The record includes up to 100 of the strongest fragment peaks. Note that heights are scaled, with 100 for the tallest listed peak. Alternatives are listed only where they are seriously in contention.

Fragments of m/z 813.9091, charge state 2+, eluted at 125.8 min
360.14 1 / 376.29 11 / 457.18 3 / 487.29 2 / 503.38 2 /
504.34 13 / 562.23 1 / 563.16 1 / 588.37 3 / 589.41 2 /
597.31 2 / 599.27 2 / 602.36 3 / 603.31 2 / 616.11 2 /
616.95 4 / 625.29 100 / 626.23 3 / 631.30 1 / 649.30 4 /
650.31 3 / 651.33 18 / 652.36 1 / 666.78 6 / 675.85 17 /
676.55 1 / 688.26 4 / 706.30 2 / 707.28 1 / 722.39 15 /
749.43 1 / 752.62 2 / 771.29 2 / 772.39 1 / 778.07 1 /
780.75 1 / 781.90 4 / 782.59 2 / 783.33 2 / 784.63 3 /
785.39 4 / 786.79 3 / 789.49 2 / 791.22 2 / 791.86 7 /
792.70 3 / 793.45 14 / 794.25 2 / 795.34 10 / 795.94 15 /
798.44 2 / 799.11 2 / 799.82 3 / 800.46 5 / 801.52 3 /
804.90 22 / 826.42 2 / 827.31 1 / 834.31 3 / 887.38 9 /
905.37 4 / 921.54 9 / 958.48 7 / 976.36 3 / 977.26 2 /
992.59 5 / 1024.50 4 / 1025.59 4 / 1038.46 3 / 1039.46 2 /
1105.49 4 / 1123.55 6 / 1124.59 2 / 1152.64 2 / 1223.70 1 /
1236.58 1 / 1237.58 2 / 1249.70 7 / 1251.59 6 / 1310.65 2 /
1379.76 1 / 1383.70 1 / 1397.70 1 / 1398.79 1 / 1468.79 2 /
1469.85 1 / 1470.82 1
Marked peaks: 376.29 y1, 504.34 y2, 651.33 y3, 722.39 y4, 793.45 y5, 921.54 y6, 992.59 y7, 1249.70 y9, 625.29 y9²⁺, 675.85 y10²⁺, 834.31 b7, 905.37 b8, 976.36 b9, 1123.55 b10, 1251.59 b11, 457.18 b4-H2O, 688.26 b6-H2O, 887.38 b8-H2O, 958.48 b9-H2O, 1105.49 b10-H2O, 804.90 precursor-H2O²⁺, 652.36 y3 M+1, 794.25 y5 M+1, 977.26 b9 M+1, 1124.59 b10 M+1
Peptide: EFTPC(cam)AQAAFQK(tmt)
ID confidence: 0.99
Could also be: none
Elemental formula: C70[13C]4H112N17[15N]O21S; Monoisotopic mass: 1625.8075 Da; Precursor mass error: -2.3 ppm; Bonds covered: 9 of 11; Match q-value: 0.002; Residues the ladder does not order: E1-F2, P4-C5

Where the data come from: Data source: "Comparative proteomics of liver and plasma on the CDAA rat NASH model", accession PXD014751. Taxon: Rattus norvegicus. Liver homogenised, or plasma depleted of six abundant proteins; SDS denaturation, TCEP/iodoacetamide, acetone precipitation, trypsin/LysC digest, TMT labelling, high-pH reversed-phase fractionation into 8 fractions; nanoLC C18 75 cm, Orbitrap Fusion Lumos SPS-MS3. The sample: strain: Han Wistar (RjHan:WI); time: 12 weeks on diet; diet: CDAA and CSAA animals mixed in one TMT plex. Proteolysis: trypsin. MS2 spectra: CID, acquired on Orbitrap Fusion Lumos. Fragment m/z values are accurate only to about 0.5.